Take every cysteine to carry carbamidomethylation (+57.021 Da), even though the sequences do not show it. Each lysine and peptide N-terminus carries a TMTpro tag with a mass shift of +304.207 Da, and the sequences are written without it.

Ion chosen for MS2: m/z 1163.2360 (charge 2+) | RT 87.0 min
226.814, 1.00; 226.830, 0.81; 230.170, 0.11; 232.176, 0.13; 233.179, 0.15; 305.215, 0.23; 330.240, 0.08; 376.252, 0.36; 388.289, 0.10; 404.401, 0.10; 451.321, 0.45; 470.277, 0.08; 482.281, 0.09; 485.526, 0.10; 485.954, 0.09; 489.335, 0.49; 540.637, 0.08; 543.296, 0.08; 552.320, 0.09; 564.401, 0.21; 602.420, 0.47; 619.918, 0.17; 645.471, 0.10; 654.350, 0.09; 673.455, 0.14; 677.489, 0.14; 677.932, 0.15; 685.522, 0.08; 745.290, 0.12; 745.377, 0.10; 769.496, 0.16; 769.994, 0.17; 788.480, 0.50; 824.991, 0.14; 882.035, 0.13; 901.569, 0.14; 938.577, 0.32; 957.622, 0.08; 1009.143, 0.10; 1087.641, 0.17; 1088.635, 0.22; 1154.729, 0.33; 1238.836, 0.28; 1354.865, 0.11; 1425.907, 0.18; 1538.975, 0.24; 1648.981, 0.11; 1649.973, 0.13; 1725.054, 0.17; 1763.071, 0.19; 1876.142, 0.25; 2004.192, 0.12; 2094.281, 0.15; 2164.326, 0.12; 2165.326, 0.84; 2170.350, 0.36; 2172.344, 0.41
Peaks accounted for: {"451.321": "y1", "564.401": "y2", "677.489": "y3", "1238.836": "y5", "769.496": "y8 2+", "376.252": "b1", "489.335": "b2", "602.420": "b3", "673.455": "b4", "788.480": "b5", "901.569": "b6", "1087.641": "b8", "1648.981": "b10", "824.991": "b10 2+", "1154.729": "parent-NH3 2+", "305.215": "intact tag", "769.994": "y8 2+ isotope", "1649.973": "b10 isotope"}
Candidate: ALLADIADKELLK (confidence 99%)
PTMs: only the fixed ones
Chemical formula: C88[13C]21H188N18[15N]6O29
Calculated mass: 2324.4501 Da
Precursor error: +3.2 ppm
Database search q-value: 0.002
Protein match: Polyribonucleotide nucleotidyltransferase (pnp, Q6MMS2)
Precursor neutral mass: 2324.457 Da
Order not shown by the fragments: A7-D8, K9-E10

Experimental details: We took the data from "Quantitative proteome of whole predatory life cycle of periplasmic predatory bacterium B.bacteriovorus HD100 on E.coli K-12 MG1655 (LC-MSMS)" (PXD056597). organism=Bdellovibrio bacteriovorus HD100. Recorded for this sample: strain: HD100 and K-12 MG1655; material: cell pellet; genotype: wild type; medium: Ca/HEPES buffer. Digestion protease: trypsin. What were the spectra measured on? Orbitrap Fusion Lumos.